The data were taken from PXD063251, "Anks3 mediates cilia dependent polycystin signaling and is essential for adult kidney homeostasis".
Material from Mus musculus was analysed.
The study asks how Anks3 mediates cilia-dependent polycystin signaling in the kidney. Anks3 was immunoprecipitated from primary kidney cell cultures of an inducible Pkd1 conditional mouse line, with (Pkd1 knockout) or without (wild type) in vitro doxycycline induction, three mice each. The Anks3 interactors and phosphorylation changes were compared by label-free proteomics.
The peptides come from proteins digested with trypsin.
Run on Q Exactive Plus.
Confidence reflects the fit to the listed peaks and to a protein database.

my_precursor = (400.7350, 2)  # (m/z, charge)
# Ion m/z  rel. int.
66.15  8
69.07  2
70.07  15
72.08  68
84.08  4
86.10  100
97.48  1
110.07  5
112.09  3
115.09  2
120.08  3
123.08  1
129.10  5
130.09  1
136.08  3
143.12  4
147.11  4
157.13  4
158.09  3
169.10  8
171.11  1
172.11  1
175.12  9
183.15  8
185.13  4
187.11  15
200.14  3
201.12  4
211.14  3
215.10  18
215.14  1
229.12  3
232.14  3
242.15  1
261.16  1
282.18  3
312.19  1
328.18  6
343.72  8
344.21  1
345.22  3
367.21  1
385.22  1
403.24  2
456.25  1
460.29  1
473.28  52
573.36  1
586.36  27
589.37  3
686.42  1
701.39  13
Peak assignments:
175.12 y1
232.14 y2
345.22 y3
473.28 y5
586.36 y6
701.39 y7
215.10 b2
328.18 b3
158.09 y1-NH3
385.22 y4-NH3
187.11 a2
143.12 int(GL-CO)
157.13 int(IA-CO)
171.11 int(GL)
185.13 int(IA)
201.12 int(DI-CO)
229.12 int(DI)
242.15 int(IAG)
72.08 imm. V
86.10 imm. L/I
112.09 imm. R-NH3
Potential peptides:
  VDIAGLGR (99%)
Modifications: none; Calculated mass: 799.4552 Da; Bonds covered: 6 of 7; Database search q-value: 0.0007; From protein: Putative pre-mRNA-splicing factor ATP-dependent RNA helicase DHX32 (Dhx32, Q8BZS9); Organism: Mus musculus